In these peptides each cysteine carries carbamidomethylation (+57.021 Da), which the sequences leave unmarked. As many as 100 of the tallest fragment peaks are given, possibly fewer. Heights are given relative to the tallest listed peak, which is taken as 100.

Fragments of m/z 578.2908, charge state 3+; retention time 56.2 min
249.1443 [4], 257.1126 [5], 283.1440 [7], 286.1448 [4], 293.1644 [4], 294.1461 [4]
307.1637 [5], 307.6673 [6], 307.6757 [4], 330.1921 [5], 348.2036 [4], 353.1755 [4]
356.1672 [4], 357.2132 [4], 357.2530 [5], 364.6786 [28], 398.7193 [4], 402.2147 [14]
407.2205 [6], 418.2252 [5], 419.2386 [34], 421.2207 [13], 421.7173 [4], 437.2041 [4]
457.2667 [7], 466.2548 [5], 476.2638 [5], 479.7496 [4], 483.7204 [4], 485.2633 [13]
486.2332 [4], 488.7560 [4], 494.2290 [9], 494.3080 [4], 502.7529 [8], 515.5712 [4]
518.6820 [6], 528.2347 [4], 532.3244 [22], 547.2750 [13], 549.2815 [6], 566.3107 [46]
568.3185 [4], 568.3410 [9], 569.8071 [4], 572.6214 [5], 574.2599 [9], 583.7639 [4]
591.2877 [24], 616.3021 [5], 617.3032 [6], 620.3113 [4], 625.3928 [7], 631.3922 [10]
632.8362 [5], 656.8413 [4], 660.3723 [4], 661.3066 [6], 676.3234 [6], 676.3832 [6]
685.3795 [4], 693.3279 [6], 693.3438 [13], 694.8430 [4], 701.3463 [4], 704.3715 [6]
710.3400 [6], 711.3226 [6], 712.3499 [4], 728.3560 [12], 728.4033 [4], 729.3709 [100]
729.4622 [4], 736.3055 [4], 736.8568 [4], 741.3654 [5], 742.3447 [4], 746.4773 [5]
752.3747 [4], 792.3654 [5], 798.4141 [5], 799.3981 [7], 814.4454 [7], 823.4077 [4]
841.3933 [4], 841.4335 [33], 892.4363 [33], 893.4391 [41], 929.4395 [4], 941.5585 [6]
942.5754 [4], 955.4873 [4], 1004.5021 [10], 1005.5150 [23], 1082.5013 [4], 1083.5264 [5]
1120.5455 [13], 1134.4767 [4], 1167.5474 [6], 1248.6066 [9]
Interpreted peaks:
419.2386	y3
566.3107	y4
729.3709	y5
892.4363	y6
1005.5150	y7
1120.5455	y8
1248.6066	y9
693.3279	y10++
798.4141	y12++
348.2036	b3
485.2633	b4
307.1637	b5++
728.3560	b6
364.6786	b6++
841.4335	b7
421.2207	b7++
1004.5021	b8
502.7529	b8++
1167.5474	b9
402.2147	y3-NH3
549.2815	y4-NH3
712.3499	y5-NH3
616.3021	y9-NH3++
741.3654	y11-NH3++
330.1921	b3-H2O
710.3400	b6-H2O
711.3226	b6-NH3
356.1672	b6-NH3++
457.2667	a4
572.6214	precursor-NH3+++
476.2638	internal-PLHQ
591.2877	internal-PLHQD
704.3715	internal-PLHQDL
Rank 1: HPLHQDLYYFPFR
P(correct): 0.99
Modifications: none
Elemental formula: C85H113N21O19
Monoisotopic mass: 1731.8522 Da
Bonds covered: 9 of 12
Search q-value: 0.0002
Precursor neutral mass: 1731.851 Da
Residues the ladder does not order: P2-L3, P11-R13

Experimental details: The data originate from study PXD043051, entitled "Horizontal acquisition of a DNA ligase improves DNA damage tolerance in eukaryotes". The analysed material came from Adineta vaga. Protein digestion was performed with trypsin. Spectra were acquired on timsTOF Pro.